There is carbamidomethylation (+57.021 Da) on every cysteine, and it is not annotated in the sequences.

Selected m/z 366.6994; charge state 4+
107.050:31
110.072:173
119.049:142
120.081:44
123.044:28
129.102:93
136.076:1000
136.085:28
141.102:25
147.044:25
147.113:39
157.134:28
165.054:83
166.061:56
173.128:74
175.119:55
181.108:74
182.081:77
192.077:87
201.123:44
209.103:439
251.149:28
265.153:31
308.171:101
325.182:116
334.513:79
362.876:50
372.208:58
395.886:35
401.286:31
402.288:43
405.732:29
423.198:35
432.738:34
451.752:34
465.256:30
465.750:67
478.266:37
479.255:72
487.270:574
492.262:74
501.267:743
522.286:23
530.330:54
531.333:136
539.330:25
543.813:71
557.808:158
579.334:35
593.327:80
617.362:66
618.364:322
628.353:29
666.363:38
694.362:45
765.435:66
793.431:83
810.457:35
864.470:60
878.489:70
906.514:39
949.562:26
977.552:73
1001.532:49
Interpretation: AHVDALRTHLAPY, very strong
Precursor error: +0.3 ppm
Share of listed intensity explained: 50%
Cleavages seen: 8 of 12
Source protein: Apolipoprotein A-I (APOA1, P02647)
Position in protein: 178-190
Species: Homo sapiens
Measured neutral mass: 1462.768 Da
Cleavage: one end was not made by the enzyme
Matched peaks:
107.050:31 "?"
110.072:173 "H immonium"
119.049:142 "?"
120.081:44 "?"
123.044:28 "?"
129.102:93 "?"
136.076:1000 "Y immonium"
136.085:28 "?"
141.102:25 "?"
147.044:25 "?"
147.113:39 "?"
157.134:28 "?"
165.054:83 "?"
166.061:56 "?"
173.128:74 "?"
175.119:55 "?"
181.108:74 "a2"
182.081:77 "y1"
192.077:87 "?"
201.123:44 "?"
209.103:439 "b2"
251.149:28 "int HL"
265.153:31 "?"
308.171:101 "b3"
325.182:116 "?"
334.513:79 "b9+++"
362.876:50 "?"
372.208:58 "b10+++"
395.886:35 "b11+++"
401.286:31 "?"
402.288:43 "?"
405.732:29 "?"
423.198:35 "b4"
432.738:34 "b8++"
451.752:34 "?"
465.256:30 "?"
465.750:67 "?"
478.266:37 "?"
479.255:72 "?"
487.270:574 "?"
492.262:74 "b9-H2O++"
501.267:743 "b9++"
522.286:23 "?"
530.330:54 "?"
531.333:136 "?"
539.330:25 "?"
543.813:71 "?"
557.808:158 "b10++"
579.334:35 "?"
593.327:80 "b11++"
617.362:66 "?"
618.364:322 "?"
628.353:29 "?"
666.363:38 "?"
694.362:45 "?"
765.435:66 "?"
793.431:83 "?"
810.457:35 "?"
864.470:60 "b8"
878.489:70 "?"
906.514:39 "?"
949.562:26 "?"
977.552:73 "?"
1001.532:49 "b9"

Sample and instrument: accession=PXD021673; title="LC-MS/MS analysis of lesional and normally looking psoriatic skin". The origin of the sample is Homo sapiens. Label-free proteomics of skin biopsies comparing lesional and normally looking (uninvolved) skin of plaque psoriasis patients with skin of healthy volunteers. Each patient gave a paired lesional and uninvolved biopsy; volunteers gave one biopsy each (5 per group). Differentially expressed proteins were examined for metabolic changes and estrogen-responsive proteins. The sample: material: healthy skin; clinical group: healthy volunteer. Proteins were proteolysed with trypsin. For these measurements the instrument was Q Exactive and fragmentation was done by HCD.